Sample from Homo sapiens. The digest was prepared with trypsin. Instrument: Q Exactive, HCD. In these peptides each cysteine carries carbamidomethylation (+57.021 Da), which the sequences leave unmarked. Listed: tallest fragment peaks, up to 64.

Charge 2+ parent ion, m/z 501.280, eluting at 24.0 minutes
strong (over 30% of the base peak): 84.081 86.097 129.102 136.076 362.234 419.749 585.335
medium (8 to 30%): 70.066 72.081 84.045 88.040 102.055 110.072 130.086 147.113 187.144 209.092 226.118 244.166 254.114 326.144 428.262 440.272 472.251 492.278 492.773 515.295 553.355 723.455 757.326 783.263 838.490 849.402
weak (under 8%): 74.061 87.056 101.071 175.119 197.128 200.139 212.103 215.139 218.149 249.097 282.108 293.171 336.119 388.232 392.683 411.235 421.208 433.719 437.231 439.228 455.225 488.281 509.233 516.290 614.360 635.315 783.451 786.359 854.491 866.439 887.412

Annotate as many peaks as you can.
Imm-Y = 136.08; y1-H2O = 129.10; Imm-L/I = 86.10; Imm-K-NH3 = 84.08; y7 2+ = 419.75; y6 2+ = 362.23; y1 = 147.11; y7 = 838.49; y4 = 553.36; y3 = 440.27; prec-H2O 2+ = 492.28; Imm-H = 110.07; y1-NH3 = 130.09; y6 = 723.46; y7-NH3 2+ = 411.24; b3 = 336.12

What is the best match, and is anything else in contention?
YN[+0.9840]GLIHRK
Est. probability: 0.99

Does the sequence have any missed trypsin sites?
1, after R7.

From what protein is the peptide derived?
Large ribosomal subunit protein eL28 (RPL28, P46779), residues 40 to 47.

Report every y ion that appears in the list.
y1, y3, y4, y6 and y7.